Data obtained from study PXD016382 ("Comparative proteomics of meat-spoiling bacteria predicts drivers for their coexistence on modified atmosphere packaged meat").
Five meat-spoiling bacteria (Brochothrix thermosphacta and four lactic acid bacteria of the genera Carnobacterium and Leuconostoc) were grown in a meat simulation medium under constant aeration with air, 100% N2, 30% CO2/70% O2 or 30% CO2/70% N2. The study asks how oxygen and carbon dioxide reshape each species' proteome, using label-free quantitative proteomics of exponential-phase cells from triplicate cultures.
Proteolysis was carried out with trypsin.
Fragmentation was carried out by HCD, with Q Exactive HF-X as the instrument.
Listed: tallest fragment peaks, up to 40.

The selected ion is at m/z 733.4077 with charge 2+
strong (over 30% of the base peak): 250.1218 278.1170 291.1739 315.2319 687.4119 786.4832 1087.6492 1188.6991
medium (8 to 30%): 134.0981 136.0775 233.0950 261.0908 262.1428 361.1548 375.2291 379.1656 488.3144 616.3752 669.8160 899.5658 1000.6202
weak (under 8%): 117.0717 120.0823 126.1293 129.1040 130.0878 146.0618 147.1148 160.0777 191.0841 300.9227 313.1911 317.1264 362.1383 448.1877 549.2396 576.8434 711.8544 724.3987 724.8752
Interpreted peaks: 147.1148 = y1 +K, 262.1428 = y2 +D, 375.2291 = y3 +L, 488.3144 = y4 +L, 616.3752 = y5 +Q, 687.4119 = y6 +A, 786.4832 = y7 +V, 899.5658 = y8 +L, 1000.6202 = y9 +T, 1087.6492 = y10 +S, 1188.6991 = y11 +T, 278.1170 = b2 +NY, 379.1656 = b3 +T, 129.1040 = y1-H2O, 130.0878 = y1-NH3, 261.0908 = b2-NH3, 361.1548 = b3-H2O, 362.1383 = b3-NH3, 448.1877 = b4-H2O, 549.2396 = b5-H2O, 250.1218 = a2, 724.3987 = p-H2O^2, 313.1911 = internal AQL, 136.0775 = imm(Y)
Peptide candidates:
1. NYTSTLVAQLLDK (prob. 99%)
Elemental formula: C65H108N16O22 | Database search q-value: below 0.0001 | Neutral mass: 1464.801 Da | Order not fixed by the main ion series: N1-Y2